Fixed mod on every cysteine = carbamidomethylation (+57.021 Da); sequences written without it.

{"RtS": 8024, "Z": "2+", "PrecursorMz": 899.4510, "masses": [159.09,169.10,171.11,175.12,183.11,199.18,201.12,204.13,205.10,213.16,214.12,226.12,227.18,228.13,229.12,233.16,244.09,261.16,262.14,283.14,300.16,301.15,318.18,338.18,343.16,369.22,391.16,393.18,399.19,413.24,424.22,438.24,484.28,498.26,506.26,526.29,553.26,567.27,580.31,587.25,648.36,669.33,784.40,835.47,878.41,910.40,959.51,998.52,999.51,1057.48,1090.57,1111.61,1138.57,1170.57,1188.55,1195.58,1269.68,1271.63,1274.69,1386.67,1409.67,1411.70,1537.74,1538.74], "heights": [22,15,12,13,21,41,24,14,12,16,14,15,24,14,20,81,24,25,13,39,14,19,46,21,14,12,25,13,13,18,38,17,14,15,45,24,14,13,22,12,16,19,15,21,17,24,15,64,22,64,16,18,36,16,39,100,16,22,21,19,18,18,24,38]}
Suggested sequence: IFGADVGPQMLYLMDK, probability 0.99
Molecular formula: C82H128N18O23S2; Theoretical neutral mass: 1796.8841 Da; Error: +1.9 ppm; Explained intensity: 34%; Backbone bonds with an ion: 8 of 15; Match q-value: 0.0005; Measured neutral mass: 1796.887 Da; Order not shown by the fragments: I1-F2, D5-V6, G7-L11, D15-K16
Explained peaks:
a2 233.16
internal GAD 244.09
b2 261.16
y2 262.14
internal GPQ 283.14
b3 318.18
internal GADV 343.16
internal FGAD 391.16
y3 393.18
y4 506.26
y5 669.33
y10 1195.58
y12 1409.67
y14 1537.74
y14 M+1 1538.74
Looks chimeric with: VNSLDTLFEDIDQYK/2 at m/z 900.44, with b2 214.12, b3 301.15, y3 438.24, y8 1057.48, y9 1170.57

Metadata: Proteolytic enzyme: trypsin. Fragmentation = HCD.